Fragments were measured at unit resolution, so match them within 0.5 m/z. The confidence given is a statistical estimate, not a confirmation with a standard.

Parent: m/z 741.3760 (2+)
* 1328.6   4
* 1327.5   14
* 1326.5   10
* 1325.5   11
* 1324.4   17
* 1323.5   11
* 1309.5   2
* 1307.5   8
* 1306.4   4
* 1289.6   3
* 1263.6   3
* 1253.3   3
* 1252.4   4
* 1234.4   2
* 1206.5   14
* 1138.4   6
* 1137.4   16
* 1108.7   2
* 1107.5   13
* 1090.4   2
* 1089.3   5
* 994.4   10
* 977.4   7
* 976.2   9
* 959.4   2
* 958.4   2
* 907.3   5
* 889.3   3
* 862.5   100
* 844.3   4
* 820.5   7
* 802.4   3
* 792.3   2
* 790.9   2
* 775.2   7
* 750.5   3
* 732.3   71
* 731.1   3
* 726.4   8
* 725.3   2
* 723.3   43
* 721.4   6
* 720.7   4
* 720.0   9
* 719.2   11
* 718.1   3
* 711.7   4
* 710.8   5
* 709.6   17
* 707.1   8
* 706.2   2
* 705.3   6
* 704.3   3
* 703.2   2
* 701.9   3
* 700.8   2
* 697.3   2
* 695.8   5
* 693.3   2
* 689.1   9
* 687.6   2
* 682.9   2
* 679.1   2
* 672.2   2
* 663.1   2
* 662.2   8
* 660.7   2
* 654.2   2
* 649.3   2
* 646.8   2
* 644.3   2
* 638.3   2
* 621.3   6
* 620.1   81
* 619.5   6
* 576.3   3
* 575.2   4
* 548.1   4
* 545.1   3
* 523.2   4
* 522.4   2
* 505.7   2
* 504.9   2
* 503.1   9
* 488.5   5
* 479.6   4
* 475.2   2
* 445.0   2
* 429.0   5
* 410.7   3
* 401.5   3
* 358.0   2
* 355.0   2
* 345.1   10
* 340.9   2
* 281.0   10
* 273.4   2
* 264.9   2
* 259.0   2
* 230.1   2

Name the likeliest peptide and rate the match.
[TMT6plex]-DC[Carbamidomethyl]DSLSSLVTR
How sure: 99%

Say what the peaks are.
y2-NH3 = 259.0; b1 = 345.1; y3-NH3 = 358.0; y5 = 575.2; b3 = 620.1; b3 M+1 = 621.3; y6-H2O = 644.3; y6 = 662.2; y6 M+1 = 663.1; b4-H2O = 689.1; b4 = 707.1; parent-H2O^2+ = 732.3; y7 = 775.2; b5-H2O = 802.4; y8-H2O = 844.3; y8 = 862.5; b6-H2O = 889.3; b6 = 907.3; b7-H2O = 976.2; b7 = 994.4; b8-H2O = 1089.3; b8-H2O M+1 = 1090.4; b8 = 1107.5; y10 = 1137.4; y10 M+1 = 1138.4; b9 = 1206.5; b10-H2O = 1289.6; b10 = 1307.5

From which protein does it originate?
Nitrogen permease reactivator protein (NPR1, P22211), residues 659 to 669.

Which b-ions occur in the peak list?
b1, b3, b4, b6, b7, b8, b9 and b10.